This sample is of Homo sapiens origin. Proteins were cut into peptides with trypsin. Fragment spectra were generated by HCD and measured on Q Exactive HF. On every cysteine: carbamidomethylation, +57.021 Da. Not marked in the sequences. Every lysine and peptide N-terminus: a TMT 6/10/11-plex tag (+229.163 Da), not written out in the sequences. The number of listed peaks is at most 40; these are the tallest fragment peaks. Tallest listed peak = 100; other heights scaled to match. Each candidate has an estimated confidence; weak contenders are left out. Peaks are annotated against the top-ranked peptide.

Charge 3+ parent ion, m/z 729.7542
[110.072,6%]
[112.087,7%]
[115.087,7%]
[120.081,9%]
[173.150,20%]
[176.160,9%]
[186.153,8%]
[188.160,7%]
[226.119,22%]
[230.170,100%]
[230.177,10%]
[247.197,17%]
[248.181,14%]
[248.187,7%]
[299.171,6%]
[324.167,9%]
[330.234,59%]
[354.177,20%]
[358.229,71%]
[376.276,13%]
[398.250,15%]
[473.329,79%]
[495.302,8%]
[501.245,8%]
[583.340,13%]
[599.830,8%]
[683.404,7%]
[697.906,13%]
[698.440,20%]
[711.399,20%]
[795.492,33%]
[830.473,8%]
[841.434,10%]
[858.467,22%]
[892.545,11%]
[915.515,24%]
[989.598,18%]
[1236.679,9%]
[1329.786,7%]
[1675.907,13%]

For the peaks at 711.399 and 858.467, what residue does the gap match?
The match is phenylalanine (F): gap 147.068, residue mass 147.068.

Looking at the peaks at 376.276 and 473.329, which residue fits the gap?
Spacing 97.053 -> proline (P), residue mass 97.053.

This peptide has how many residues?
The peptide has 15 residues.

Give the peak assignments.
112.087 R-NH3 immonium, 120.081 F immonium, 226.119 int. PQ, 230.170 cleaved tag, 330.234 a1, 354.177 int. PQQ, 358.229 b1, 376.276 y1, 398.250 y5^2, 473.329 y2, 495.302 y7^2, 501.245 int. PQQF, 583.340 b3, 599.830 b8^2, 683.404 a4, 698.440 y4, 711.399 b4, 795.492 y5, 830.473 a5, 841.434 b5-NH3, 858.467 b5, 892.545 y6, 915.515 y14^2, 989.598 y7, 1329.786 y10

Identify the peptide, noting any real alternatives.
QPQQFPSRPPPPQPK
Est. probability: 99%

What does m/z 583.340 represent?
The identity of the m/z 583.340 peak is b3: the first 3 residues (QPQ), charge 1+.

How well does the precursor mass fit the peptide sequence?
From the calculated m/z, 729.7528, an error of +1.9 ppm follows.

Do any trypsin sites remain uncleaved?
No, none.

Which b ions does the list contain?
b1, b3, b4, b5 and b8.